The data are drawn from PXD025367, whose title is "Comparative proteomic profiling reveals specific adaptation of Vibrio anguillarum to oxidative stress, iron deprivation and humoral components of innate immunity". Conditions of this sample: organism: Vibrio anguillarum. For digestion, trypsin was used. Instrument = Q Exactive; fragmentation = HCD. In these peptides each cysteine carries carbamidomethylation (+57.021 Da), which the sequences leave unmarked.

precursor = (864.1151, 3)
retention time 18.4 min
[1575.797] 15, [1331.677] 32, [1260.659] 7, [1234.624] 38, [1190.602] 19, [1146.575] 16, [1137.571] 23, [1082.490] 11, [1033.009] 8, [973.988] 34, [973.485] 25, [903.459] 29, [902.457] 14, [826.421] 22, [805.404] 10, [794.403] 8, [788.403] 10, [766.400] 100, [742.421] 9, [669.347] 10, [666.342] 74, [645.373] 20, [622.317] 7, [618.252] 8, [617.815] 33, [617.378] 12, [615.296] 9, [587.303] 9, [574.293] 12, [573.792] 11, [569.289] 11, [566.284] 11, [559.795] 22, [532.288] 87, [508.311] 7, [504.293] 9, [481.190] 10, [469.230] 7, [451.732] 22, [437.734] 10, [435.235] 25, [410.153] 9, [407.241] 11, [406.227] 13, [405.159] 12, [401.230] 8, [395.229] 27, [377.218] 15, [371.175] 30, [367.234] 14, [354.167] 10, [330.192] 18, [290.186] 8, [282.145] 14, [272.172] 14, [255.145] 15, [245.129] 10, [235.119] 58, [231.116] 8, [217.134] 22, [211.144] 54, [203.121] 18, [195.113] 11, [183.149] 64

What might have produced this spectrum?
IPPSIHPLCPFPPPHHPHPYPR (0.99)

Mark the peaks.
y(2)+ +PR = 272.17, y(3)+ +Y = 435.24, y(4)+ +P = 532.29, y(5)+ +H = 669.35, y(6)+ +P = 766.40, y(7)+ +H = 903.46, y(9)+ +PH = 1137.57, y(9)++ = 569.29, y(10)+ +P = 1234.62, y(10)++ = 617.82, y(11)+ +P = 1331.68, y(11)++ = 666.34, y(13)+ +PF = 1575.80, y(13)++ = 788.40, y(16)++ +PLC = 973.49, y(20)++ = 1190.60, y(21)+++ +P = 826.42, b(2)+ +IP = 211.14, b(4)+ +PS = 395.23, b(5)+ +I = 508.31, b(6)+ +H = 645.37, b(7)+ +P = 742.42, y(2)-NH3+ = 255.15, b(3)-H2O+ = 290.19, b(4)-H2O+ = 377.22, a(2)+ = 183.15, a(4)+ = 367.23, a(6)+ = 617.38, int PP = 195.11, int PF-CO = 217.13, int HP = 235.12, int PF = 245.13, int PPS = 282.15, int PLC = 371.18, int CPF = 405.16, int PPHH = 469.23, int PPPHH = 566.28, int PLCPF = 615.30, y(16)++ isotope = 973.99